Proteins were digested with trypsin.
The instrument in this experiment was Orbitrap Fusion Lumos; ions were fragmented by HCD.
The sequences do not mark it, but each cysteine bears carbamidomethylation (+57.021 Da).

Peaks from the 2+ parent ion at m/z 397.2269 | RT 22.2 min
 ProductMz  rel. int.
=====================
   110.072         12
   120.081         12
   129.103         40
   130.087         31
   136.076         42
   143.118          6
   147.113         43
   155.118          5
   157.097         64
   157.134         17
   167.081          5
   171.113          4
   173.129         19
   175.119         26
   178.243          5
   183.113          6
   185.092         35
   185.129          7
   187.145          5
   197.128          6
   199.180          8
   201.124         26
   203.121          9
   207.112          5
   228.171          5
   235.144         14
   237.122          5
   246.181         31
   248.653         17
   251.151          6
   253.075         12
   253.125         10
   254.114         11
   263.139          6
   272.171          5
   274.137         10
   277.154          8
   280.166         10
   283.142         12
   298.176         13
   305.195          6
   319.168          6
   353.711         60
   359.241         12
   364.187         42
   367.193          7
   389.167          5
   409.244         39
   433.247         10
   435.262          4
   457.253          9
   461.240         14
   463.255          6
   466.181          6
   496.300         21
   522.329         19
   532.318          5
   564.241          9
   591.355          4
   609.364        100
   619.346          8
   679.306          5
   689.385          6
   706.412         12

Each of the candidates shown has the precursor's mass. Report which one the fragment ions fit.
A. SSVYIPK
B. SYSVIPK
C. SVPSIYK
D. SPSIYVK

Answer D: SPSIYVK. b and y ions that find a matching peak: 4 for A, 3 for B, 3 for C and 8 for D.

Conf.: confident
Assigned peaks:
129.103 y1-18
130.087 y1-17
136.076 Y immonium
147.113 y1
157.097 a2
167.081 b2-18
173.129 internal-SI-28
183.113 internal-SI-18
185.092 b2
201.124 internal-SI
228.171 y2-18
235.144 internal-YV-28
246.181 y2
254.114 b3-18
263.139 internal-YV
277.154 internal-IY
280.166 internal-PSI-18
298.176 internal-PSI
353.711 y6^2
364.187 internal-SIY
409.244 y3
461.240 internal-PSIY
463.255 internal-SIYV
522.329 y4
591.355 y5-18
609.364 y5
689.385 y6-17
706.412 y6